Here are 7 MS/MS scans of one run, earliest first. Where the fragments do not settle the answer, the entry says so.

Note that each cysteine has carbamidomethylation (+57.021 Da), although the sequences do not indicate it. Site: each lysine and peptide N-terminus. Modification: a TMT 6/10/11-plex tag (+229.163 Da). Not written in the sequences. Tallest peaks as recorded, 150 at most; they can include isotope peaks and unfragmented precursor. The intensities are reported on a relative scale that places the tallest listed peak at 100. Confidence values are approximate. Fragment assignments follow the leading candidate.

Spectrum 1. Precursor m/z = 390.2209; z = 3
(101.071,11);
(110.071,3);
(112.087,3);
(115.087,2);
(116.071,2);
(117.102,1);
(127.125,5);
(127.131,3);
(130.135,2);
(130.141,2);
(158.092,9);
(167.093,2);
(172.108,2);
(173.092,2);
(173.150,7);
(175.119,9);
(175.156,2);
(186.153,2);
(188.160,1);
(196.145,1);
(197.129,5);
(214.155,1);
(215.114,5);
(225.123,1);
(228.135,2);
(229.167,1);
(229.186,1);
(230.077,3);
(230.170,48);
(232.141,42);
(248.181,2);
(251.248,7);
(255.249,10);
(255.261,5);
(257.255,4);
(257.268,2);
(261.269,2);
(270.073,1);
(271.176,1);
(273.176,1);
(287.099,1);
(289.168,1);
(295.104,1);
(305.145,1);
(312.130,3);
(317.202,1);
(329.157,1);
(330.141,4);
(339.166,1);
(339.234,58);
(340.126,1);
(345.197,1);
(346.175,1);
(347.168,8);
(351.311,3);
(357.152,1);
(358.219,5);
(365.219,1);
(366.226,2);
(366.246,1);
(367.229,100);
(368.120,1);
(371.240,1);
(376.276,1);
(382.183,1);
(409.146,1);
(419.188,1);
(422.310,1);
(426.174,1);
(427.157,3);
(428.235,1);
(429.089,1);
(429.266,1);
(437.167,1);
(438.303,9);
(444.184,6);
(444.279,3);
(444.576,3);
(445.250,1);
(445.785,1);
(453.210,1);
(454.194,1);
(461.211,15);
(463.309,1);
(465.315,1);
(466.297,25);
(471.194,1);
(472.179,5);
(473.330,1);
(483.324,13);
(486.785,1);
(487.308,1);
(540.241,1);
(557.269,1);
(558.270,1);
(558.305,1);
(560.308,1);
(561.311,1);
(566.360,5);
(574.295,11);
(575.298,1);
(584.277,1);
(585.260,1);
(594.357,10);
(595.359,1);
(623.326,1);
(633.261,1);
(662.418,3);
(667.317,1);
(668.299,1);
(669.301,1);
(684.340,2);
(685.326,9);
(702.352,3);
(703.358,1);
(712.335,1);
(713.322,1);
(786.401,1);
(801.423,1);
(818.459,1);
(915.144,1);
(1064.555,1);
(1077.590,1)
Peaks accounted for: 101.071 [imm(Q)] | 110.071 [imm(H)] | 112.087 [imm(R-NH3)] | 127.125 [reporter ion] | 127.131 [reporter ion] | 130.135 [reporter ion] | 130.141 [reporter ion] | 158.092 [y1-NH3] | 175.119 [y1] | 215.114 [y2-NH3] | 228.135 [internal VQ] | 230.077 [internal ND] | 230.170 [tag ion] | 232.141 [y2] | 287.099 [internal NDG] | 289.168 [b3-NH3(2+)] | 329.157 [y3-H2O] | 330.141 [y3-NH3] | 339.234 [a1] | 347.168 [y3] | 367.229 [b1] | 438.303 [a2] | 444.184 [y4-NH3] | 461.211 [y4] | 466.297 [b2] | 557.269 [y5-NH3] | 558.270 [y5-NH3 isotope] | 566.360 [a3] | 574.295 [y5] | 575.298 [y5 isotope] | 594.357 [b3] | 595.359 [b3 isotope] | 684.340 [y6-H2O] | 685.326 [y6-NH3] | 702.352 [y6] | 703.358 [y6 isotope] | 801.423 [y7]
Peptide call: HVQLNDGR with an M+1 precursor - 0.99
Backbone bonds with an ion: 7 of 7 | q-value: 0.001 | Order not fixed by the main ion series: none

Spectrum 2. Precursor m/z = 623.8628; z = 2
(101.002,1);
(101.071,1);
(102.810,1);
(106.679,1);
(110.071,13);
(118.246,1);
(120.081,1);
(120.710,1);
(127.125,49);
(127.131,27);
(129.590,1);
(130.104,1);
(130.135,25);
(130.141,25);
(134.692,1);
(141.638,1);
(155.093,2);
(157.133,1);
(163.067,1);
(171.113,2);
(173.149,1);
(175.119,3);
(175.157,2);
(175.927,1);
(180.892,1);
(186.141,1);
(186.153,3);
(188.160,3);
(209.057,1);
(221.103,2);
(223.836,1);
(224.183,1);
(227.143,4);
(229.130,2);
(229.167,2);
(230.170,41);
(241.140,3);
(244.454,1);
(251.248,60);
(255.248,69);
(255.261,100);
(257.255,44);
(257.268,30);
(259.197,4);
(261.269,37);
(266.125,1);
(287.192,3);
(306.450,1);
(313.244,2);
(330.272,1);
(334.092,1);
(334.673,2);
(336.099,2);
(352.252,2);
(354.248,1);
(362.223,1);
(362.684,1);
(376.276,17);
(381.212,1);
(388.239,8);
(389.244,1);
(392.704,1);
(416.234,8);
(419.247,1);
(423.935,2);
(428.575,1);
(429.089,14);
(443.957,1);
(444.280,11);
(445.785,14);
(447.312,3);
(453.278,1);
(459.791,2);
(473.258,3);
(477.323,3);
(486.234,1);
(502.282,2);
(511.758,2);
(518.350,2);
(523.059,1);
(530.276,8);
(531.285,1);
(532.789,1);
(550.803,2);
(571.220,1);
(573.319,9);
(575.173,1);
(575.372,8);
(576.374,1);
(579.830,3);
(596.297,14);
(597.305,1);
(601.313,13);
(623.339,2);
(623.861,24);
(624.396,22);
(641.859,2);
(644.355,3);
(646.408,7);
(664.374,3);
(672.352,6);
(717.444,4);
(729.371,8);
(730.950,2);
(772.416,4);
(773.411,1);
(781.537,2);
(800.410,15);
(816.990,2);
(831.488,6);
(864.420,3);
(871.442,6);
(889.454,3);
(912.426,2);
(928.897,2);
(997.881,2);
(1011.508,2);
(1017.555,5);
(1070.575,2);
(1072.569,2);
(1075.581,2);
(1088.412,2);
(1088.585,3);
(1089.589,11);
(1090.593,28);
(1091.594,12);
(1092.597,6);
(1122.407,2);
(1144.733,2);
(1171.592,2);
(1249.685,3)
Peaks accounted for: 127.125 [reporter ion] | 127.131 [reporter ion] | 130.135 [reporter ion] | 130.141 [reporter ion] | 230.170 [tag ion] | 259.197 [a1] | 287.192 [b1] | 376.276 [y1] | 388.239 [a2] | 389.244 [a2 isotope] | 416.234 [b2] | 447.312 [y2] | 473.258 [b3] | 502.282 [a4] | 518.350 [y3] | 530.276 [b4] | 531.285 [b4 isotope] | 573.319 [a5] | 575.372 [y4] | 576.374 [y4 isotope] | 601.313 [b5] | 623.861 [p(2+)] | 644.355 [a6] | 646.408 [y5] | 672.352 [b6] | 717.444 [y6] | 729.371 [b7] | 772.416 [a8] | 800.410 [b8] | 831.488 [y8] | 871.442 [b9]
Peptide call: GEGGAAGAAK - 0.99
Backbone bonds with an ion: 9 of 9 | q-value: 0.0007 | Specificity: one end was not made by the enzyme | Order not fixed by the main ion series: none

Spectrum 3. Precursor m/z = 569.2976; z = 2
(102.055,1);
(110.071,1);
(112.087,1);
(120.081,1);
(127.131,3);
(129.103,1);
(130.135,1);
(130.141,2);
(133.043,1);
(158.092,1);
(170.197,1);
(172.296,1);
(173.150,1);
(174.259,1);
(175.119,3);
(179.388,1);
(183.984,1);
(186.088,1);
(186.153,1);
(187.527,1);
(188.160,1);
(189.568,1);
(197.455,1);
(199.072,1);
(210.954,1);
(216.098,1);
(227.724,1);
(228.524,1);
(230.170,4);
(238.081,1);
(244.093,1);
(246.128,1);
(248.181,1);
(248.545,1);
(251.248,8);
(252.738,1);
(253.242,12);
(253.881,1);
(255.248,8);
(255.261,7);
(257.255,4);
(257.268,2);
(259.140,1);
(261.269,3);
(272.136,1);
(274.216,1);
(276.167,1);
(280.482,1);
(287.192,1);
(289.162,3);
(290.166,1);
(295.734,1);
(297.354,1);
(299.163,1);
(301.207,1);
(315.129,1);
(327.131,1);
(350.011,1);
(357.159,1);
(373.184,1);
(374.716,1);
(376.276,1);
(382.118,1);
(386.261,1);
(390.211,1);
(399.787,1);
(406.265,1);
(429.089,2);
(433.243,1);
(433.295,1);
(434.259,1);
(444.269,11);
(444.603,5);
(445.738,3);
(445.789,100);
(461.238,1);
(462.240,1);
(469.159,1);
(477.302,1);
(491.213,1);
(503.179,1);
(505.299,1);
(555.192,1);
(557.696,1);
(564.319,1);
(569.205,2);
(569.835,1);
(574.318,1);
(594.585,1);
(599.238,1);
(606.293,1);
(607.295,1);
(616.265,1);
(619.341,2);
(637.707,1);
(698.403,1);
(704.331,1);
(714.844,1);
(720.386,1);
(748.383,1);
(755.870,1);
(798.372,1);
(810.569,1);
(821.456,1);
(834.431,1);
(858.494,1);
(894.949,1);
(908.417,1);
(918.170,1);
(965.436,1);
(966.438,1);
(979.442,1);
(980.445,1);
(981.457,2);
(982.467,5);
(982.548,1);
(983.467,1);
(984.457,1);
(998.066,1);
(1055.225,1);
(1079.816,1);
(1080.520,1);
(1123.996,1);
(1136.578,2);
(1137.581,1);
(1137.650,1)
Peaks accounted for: 102.055 [imm(E)] | 112.087 [imm(R-NH3)] | 120.081 [imm(F)] | 127.131 [reporter ion] | 130.135 [reporter ion] | 130.141 [reporter ion] | 158.092 [y1-NH3] | 175.119 [y1] | 230.170 [tag ion] | 259.140 [y2-NH3] | 276.167 [y2] | 287.192 [b1] | 373.184 [y3-NH3] | 390.211 [y3] | 406.265 [a2] | 434.259 [b2] | 477.302 [a3] | 505.299 [b3] | 616.265 [y5-NH3] | 619.341 [b4] | 704.331 [y6] | 720.386 [a5] | 748.383 [b5] | 1137.581 [p]
Peptide call: GFANENTR - 0.80; or other - 0.20

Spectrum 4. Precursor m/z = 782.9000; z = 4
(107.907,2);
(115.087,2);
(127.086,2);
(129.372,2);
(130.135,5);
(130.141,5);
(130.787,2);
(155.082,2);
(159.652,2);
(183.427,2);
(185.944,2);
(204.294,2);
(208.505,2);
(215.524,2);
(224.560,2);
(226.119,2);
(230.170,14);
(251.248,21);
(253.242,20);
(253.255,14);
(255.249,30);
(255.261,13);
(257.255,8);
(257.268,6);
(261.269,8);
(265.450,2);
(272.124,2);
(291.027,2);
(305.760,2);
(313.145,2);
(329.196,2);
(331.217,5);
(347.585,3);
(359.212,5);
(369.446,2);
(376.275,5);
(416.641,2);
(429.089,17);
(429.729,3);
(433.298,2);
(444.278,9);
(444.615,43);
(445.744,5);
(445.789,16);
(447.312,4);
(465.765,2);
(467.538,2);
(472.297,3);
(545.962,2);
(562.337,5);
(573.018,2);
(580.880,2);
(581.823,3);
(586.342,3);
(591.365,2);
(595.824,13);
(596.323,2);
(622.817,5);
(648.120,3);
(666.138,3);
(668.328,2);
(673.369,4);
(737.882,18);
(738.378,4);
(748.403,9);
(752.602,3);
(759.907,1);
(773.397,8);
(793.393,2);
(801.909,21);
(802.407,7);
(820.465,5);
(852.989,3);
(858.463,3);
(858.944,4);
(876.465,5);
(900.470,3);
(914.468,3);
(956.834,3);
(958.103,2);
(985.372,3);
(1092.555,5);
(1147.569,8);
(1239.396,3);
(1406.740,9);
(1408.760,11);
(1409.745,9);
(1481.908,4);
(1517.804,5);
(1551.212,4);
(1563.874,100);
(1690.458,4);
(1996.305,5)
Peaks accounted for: 130.135 [reporter ion] | 130.141 [reporter ion] | 230.170 [tag ion] | 376.275 [y1] | 429.729 [y6-H2O(2+)] | 433.298 [y2] | 562.337 [y3] | 595.824 [b8(2+)] | 596.323 [b8(2+) isotope] | 622.817 [y10(2+)] | 673.369 [y4-H2O] | 737.882 [b11(2+)] | 738.378 [b11(2+) isotope] | 748.403 [y5] | 773.397 [b12(2+)] | 793.393 [b13-NH3(2+)] | 801.909 [b13(2+)] | 802.407 [b13(2+) isotope] | 858.463 [y6-H2O] | 876.465 [y6] | 914.468 [b15(2+)] | 1147.569 [y9]
Peptide call: GDTGSKGEP(+15.99)GNAGPQGPP(+15.99)GTQGEEGK - 0.35; or other - 0.65

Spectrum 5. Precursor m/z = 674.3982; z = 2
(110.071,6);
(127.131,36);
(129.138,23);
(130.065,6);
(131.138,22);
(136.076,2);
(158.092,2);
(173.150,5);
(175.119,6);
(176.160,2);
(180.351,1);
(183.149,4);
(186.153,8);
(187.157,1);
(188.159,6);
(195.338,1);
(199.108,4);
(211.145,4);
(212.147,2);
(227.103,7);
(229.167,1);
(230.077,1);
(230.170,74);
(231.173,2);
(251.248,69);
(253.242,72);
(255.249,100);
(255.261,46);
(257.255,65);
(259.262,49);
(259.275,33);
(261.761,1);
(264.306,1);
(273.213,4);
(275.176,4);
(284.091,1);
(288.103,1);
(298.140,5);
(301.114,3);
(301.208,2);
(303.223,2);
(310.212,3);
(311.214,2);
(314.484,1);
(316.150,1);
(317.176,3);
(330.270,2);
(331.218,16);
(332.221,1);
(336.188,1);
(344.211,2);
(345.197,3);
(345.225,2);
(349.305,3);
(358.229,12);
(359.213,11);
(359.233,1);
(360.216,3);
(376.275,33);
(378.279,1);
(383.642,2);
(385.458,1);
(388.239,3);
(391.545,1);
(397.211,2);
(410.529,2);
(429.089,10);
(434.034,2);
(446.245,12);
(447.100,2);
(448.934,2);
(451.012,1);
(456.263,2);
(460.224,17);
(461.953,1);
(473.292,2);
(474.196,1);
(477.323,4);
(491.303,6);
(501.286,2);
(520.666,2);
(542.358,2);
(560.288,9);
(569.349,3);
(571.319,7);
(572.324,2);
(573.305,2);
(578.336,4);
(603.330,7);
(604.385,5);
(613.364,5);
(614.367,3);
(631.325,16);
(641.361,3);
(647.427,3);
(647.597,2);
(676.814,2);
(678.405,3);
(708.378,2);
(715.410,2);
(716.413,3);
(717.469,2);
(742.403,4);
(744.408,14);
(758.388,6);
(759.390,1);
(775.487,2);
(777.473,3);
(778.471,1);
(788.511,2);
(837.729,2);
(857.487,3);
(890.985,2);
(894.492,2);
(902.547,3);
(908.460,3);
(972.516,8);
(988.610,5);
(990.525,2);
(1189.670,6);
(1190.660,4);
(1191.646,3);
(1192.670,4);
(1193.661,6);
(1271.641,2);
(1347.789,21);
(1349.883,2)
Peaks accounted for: 127.131 [reporter ion] | 129.138 [reporter ion] | 131.138 [reporter ion] | 230.170 [tag ion] | 231.173 [tag ion isotope] | 303.223 [a1] | 331.218 [b1] | 332.221 [b1 isotope] | 376.275 [y1] | 446.245 [b2] | 473.292 [y2-H2O] | 491.303 [y2] | 560.288 [b3] | 603.330 [a4] | 604.385 [y3] | 631.325 [b4] | 716.413 [a5] | 717.469 [y4] | 744.408 [b5] | 788.511 [y5] | 857.487 [b6] | 902.547 [y6] | 972.516 [b7] | 1347.789 [p]
Peptide call: TDNALIDK - 0.90
Backbone bonds with an ion: 7 of 7 | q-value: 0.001 | Specificity: one end was not made by the enzyme | Order not fixed by the main ion series: none

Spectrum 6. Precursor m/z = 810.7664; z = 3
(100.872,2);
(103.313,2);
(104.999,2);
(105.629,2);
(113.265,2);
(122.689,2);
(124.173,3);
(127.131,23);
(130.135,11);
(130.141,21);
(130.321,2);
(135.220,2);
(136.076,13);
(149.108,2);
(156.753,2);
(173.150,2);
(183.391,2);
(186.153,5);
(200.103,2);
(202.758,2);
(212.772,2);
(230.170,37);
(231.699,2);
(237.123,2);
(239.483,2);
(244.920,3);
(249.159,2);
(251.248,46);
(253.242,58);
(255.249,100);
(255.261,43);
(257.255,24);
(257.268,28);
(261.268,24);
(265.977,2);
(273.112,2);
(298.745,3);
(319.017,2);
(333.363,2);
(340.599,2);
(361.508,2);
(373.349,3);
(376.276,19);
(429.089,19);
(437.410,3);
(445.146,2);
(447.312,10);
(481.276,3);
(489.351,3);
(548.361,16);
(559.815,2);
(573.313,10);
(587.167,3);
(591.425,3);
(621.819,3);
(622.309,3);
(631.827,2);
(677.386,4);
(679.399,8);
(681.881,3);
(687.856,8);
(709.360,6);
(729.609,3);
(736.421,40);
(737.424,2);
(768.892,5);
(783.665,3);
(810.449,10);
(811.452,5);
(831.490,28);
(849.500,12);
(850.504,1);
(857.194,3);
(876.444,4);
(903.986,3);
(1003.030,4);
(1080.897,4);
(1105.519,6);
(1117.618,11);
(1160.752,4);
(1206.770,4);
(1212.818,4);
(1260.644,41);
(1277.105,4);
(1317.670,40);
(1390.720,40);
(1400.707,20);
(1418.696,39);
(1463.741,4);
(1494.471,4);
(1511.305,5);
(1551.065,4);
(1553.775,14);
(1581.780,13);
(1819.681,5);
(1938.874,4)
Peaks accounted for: 127.131 [reporter ion] | 130.135 [reporter ion] | 130.141 [reporter ion] | 136.076 [imm(Y)] | 230.170 [tag ion] | 376.276 [y1] | 447.312 [y2] | 548.361 [y3] | 573.313 [b6(2+)] | 621.819 [b7-H2O(2+)] | 622.309 [b7-NH3(2+)] | 679.399 [y4] | 736.421 [y5] | 737.424 [y5 isotope] | 831.490 [b3] | 849.500 [y6] | 850.504 [y6 isotope] | 876.444 [b12(2+)] | 1260.644 [b7] | 1317.670 [b8] | 1390.720 [a9] | 1400.707 [b9-H2O] | 1418.696 [b9] | 1553.775 [a10] | 1581.780 [b10]
Peptide call: EKDEGQN(+0.98)GTYIGMTAK - 0.98
Backbone bonds with an ion: 11 of 15 | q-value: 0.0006 | Order not fixed by the main ion series: E1-D3, E4-Q6

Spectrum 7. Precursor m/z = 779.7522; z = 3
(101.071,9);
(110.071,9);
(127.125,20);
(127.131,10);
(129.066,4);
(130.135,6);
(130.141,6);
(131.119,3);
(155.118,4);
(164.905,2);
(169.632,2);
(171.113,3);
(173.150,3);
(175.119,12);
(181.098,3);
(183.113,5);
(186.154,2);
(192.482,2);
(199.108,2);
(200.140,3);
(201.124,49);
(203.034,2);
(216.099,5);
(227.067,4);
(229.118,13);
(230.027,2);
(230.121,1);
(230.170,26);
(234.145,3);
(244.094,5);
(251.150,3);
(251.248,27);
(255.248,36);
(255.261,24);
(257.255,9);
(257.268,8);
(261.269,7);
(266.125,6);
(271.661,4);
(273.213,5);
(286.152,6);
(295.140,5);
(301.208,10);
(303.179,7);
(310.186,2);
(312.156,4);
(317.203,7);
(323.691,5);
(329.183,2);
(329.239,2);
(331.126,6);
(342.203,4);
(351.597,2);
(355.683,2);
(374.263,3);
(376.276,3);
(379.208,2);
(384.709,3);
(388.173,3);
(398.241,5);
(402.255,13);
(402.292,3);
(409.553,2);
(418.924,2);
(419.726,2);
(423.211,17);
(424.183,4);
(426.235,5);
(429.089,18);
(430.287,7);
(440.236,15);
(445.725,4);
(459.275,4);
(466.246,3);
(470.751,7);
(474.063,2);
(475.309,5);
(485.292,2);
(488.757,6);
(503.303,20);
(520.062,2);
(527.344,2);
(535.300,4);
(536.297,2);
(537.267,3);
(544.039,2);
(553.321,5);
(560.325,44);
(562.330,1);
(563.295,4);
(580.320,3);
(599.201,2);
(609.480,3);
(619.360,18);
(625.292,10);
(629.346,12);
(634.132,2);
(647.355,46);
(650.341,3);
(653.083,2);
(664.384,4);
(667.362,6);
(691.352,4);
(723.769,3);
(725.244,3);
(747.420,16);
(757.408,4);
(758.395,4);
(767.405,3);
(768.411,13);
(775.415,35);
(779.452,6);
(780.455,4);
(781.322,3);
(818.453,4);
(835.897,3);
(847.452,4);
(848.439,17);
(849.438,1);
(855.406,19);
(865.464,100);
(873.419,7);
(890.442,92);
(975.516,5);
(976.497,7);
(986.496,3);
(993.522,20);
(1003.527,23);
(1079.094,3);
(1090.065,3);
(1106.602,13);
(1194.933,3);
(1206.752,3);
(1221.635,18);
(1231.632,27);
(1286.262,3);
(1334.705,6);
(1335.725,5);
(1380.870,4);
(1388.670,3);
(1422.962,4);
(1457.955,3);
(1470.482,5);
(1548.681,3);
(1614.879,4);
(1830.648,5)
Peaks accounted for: 101.071 [imm(Q)] | 110.071 [imm(H)] | 127.125 [reporter ion] | 127.131 [reporter ion] | 130.135 [reporter ion] | 130.141 [reporter ion] | 171.113 [internal PT-CO] | 175.119 [y1] | 181.098 [internal PT-H2O] | 199.108 [internal PT] | 201.124 [internal N(+0.98)I-CO] | 216.099 [internal SQ] | 229.118 [internal N(+0.98)I] | 230.121 [internal N(+0.98)I isotope] | 230.170 [tag ion] | 244.094 [internal QN(+0.98)] | 251.150 [internal IH] | 266.125 [internal HQ] | 273.213 [a1] | 286.152 [y2-NH3] | 301.208 [b1] | 303.179 [y2] | 329.183 [internal TNI] | 331.126 [internal SQN(+0.98)] | 342.203 [internal N(+0.98)IL] | 374.263 [a2] | 379.208 [internal IHQ] | 384.709 [y6(2+)] | 402.255 [b2] | 423.211 [y3-NH3] | 426.235 [internal PTNI] | 440.236 [y3] | 475.309 [a3] | 485.292 [b3-H2O] | 488.757 [y8-NH3(2+)] | 503.303 [b3] | 536.297 [y4-NH3] | 553.321 [y4] | 560.325 [b4] | 563.295 [internal PTNIH] | 619.360 [a5] | 629.346 [b5-H2O] | 647.355 [b5] | 650.341 [y5-NH3] | 667.362 [y5] | 691.352 [internal PTNIHQ] | 747.420 [a6] | 757.408 [b6-H2O] | 758.395 [b6-NH3] | 768.411 [y6] | 775.415 [b6] | 847.452 [y7-H2O] | 848.439 [y7-NH3] | 849.438 [y7-NH3 isotope] | 865.464 [y7] | 873.419 [b7-NH3] | 890.442 [b7] | 975.516 [y8-H2O] | 976.497 [y8-NH3] | 986.496 [b8-NH3] | 993.522 [y8] | 1003.527 [b8] | 1106.602 [y9] | 1221.635 [y10] | 1231.632 [b10]
Peptide call: ATTGSQN(+0.98)ILDIQPTNIHQR - 0.99
Backbone bonds with an ion: 18 of 18 | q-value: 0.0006 | Order not fixed by the main ion series: none

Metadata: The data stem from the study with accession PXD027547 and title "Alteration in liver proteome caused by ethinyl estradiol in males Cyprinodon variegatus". The material is from Cyprinodon variegatus. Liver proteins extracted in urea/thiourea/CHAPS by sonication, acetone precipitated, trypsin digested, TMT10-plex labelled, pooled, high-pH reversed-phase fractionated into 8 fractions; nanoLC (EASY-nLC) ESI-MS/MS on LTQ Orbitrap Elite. The sample: run type: fraction series; material: liver; sex: male; TMT mix: 5 ethinyl estradiol 100 ng/L pools and 5 solvent control (DMSO) pools; time: 7 days exposure. Proteins were subjected to digestion with trypsin. Acquisition instrument: LTQ Orbitrap Elite.